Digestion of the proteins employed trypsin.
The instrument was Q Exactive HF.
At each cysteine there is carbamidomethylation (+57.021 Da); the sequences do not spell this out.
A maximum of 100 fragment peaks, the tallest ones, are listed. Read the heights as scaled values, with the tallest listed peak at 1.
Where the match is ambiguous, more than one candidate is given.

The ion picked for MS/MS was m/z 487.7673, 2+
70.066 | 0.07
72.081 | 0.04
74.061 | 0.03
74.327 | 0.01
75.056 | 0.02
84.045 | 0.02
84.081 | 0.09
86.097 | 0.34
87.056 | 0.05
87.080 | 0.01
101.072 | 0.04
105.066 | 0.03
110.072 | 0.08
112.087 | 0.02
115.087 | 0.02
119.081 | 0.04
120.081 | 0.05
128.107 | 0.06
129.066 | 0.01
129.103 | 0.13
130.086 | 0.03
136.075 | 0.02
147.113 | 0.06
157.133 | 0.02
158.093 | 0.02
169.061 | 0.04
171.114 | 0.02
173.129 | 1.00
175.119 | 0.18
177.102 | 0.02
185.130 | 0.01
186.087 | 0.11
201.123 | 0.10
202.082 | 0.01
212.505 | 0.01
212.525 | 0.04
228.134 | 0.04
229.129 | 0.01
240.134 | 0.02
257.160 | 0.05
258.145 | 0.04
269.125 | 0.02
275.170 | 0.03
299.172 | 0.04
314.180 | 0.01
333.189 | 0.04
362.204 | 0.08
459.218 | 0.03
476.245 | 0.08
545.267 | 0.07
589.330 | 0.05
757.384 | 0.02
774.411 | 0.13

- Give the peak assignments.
  173.13	a_2
86.10	immonium L/I
774.41	y_7
129.10	y_1-H2O
186.09	GQ internal
201.12	b_2
84.08	immonium K-NH3
362.20	y_3
476.25	y_4
147.11	y_1
87.06	immonium N
257.16	y_2-H2O
589.33	y_5
258.15	b_3
101.07	immonium Q
299.17	IGQ internal
228.13	IN internal
459.22	y_4-NH3
275.17	y_2
130.09	y_1-NH3
158.09	GQ-CO internal
84.05	immonium Q-NH3
757.38	y_7-NH3
171.11	IG internal
240.13	b_3-H2O
202.08	NS internal

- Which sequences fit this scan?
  {"SIGQINSQK": "very strong"}

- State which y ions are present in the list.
  y1, y2, y3, y4, y5 and y7.

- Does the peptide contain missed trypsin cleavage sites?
  There are none.

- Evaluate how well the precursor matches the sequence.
  With a calculated m/z of 487.7669, the error comes to +0.8 ppm.